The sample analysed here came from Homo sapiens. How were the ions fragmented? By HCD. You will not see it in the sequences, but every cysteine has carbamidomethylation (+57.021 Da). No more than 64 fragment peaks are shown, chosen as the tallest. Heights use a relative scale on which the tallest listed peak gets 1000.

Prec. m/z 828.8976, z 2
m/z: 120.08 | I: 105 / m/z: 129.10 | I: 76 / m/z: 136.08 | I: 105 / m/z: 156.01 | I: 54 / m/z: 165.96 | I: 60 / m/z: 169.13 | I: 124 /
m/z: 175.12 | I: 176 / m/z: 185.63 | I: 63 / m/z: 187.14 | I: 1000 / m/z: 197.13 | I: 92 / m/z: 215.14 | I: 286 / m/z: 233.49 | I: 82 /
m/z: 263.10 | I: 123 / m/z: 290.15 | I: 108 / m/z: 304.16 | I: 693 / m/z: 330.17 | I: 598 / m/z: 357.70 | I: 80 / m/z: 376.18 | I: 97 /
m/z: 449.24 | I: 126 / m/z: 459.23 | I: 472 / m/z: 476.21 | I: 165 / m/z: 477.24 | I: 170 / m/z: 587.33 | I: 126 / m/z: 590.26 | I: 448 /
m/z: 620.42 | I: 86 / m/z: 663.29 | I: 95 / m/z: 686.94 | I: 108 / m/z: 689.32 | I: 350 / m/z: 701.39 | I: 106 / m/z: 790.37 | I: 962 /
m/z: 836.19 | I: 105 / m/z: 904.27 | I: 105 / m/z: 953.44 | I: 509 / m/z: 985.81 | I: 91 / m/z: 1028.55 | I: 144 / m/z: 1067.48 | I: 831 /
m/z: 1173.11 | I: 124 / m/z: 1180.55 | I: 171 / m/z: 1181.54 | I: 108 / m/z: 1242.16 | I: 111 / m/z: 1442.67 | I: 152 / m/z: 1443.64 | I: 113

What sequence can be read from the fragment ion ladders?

Precursor (2+) at m/z 828.8976: neutral mass 1655.781 Da.

y-ion series, C-terminus onward, starting at 19.018 (water plus a proton):
y1 175.12: +156.10 = R
y2 304.16: +129.04 = E
y4 476.21: +172.05 = a gap that fits D + G (order open)
y5 590.26: +114.05 = N
y6 689.32: +99.06 = V
y7 790.37: +101.05 = T
y8 953.44: +163.07 = Y
y9 1067.48: +114.04 = N
y10 1180.55: +113.07 = L/I
Final y -> MH+: 476.24 = an unread stretch

The b series is read from the N-terminus and starts from a proton (1.007):
b2 215.14: +214.13 = a gap that fits L/I + T (order open)
b3 330.17: +115.03 = D
b4 477.24: +147.07 = F

Reading, N- to C-terminus: [gap 214.13]DFLNYTVN[gap 172.05]ER (unresolved stretches are given as masses). Each L may be isoleucine.

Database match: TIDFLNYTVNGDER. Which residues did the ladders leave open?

- TI: calculated 214.132, observed 214.13
- GD: calculated 172.048, observed 172.05
The peptide's calculated mass is 1655.779 Da.

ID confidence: secure
Assignments:
120.08 imm. F
136.08 imm. Y
175.12 y1
187.14 a2
197.13 b2-H2O
215.14 b2
263.10 internal DF
304.16 y2
330.17 b3
449.24 a4
459.23 b4-H2O
476.21 y4
477.24 b4
590.26 y5
689.32 y6
790.37 y7
953.44 y8
1067.48 y9
1180.55 y10
1442.67 y12